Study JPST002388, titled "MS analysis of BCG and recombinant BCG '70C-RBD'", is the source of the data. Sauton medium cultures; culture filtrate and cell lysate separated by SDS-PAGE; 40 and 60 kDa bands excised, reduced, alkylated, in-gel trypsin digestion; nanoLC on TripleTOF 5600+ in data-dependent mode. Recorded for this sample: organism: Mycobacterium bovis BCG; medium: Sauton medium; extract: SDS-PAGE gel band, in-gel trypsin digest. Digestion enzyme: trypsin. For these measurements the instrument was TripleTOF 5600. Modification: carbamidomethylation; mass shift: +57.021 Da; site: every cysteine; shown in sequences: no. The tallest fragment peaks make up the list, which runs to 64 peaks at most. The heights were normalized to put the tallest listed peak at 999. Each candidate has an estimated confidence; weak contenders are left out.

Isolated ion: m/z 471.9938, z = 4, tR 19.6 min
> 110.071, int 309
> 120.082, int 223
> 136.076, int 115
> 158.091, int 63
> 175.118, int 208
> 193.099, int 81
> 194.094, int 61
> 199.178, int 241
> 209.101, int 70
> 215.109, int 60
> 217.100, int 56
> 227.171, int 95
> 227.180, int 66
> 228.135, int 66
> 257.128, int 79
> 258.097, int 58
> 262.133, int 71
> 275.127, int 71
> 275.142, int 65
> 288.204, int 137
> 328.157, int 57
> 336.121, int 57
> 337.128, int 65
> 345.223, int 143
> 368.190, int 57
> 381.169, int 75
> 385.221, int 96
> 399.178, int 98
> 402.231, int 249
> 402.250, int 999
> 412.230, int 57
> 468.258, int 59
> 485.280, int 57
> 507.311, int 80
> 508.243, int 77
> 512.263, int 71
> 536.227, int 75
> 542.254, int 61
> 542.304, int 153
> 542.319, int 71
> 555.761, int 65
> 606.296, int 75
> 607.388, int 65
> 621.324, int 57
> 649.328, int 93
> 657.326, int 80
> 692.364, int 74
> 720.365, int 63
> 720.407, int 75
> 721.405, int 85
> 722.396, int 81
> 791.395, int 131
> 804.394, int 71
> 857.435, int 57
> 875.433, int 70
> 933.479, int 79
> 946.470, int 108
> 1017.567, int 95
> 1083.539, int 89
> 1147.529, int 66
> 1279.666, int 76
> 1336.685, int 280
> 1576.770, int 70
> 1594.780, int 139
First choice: LLLNFHHAAFDGM[Oxidation]GGLR
Probability: 99%
PTMs: oxidation on M13
Elemental formula: C85H129N25O22S
Monoisotopic mass: 1883.9465 Da
Mass error: -0.2 ppm
Intensity explained: 63%
Cleavages seen: 9 of 16
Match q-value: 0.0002
Stretches of unproven order: L3-H6, H7-A9, F10-D11
Ions assigned: 402.250 = y_4 | 110.071 = imm H | 1336.685 = b_12 | 199.178 = a_2 | 120.082 = imm F | 175.118 = y_1 | 542.304 = y_6-64 | 345.223 = y_3 | 1594.780 = y_15-64 | 288.204 = y_2 | 946.470 = y_10-64 | 399.178 = int(NFH) | 385.221 = y_4-17 | 227.171 = b_2 | 1017.567 = b_9 | 721.405 = b_6-17 | 657.326 = y_7-64 | 1279.666 = b_11 | 720.407 = b_6-18 | 606.296 = y_6 | 512.263 = int(LNFH) | 804.394 = y_8-64 | 275.127 = int(HH) | 209.101 = int(HA) | 875.433 = y_9-64 | 1147.529 = y_11 | 228.135 = int(LN) | 275.142 = y_5^2+ | 158.091 = y_1-17 | 485.280 = y_5-64